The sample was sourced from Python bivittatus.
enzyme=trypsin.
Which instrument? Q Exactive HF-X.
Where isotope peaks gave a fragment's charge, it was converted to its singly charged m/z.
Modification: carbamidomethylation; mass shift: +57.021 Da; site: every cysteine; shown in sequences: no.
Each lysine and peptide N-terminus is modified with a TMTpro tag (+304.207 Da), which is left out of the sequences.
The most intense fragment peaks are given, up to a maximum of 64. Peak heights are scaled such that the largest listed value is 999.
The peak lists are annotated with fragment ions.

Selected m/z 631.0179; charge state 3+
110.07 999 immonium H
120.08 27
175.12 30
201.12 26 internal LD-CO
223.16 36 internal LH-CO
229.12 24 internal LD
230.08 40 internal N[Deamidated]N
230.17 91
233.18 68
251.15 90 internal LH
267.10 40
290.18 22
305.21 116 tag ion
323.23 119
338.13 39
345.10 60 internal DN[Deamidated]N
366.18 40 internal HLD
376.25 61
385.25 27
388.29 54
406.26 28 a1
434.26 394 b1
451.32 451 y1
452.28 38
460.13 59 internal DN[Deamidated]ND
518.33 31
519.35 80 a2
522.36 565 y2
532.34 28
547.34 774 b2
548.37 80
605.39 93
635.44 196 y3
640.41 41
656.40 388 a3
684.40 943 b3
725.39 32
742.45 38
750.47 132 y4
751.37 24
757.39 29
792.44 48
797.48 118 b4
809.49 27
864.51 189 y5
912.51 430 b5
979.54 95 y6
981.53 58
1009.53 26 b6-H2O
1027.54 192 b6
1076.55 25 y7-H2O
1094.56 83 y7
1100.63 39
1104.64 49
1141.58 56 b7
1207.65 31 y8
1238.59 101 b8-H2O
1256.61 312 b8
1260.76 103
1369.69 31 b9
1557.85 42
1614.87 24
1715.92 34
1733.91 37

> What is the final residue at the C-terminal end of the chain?
K = lysine.

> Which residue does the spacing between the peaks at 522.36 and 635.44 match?
A difference of 113.08 is observed; it matches leucine or isoleucine (L/I), residue mass 113.08.

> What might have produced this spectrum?
ELHLDN[Deamidated]NDLAK
Conf.: 0.99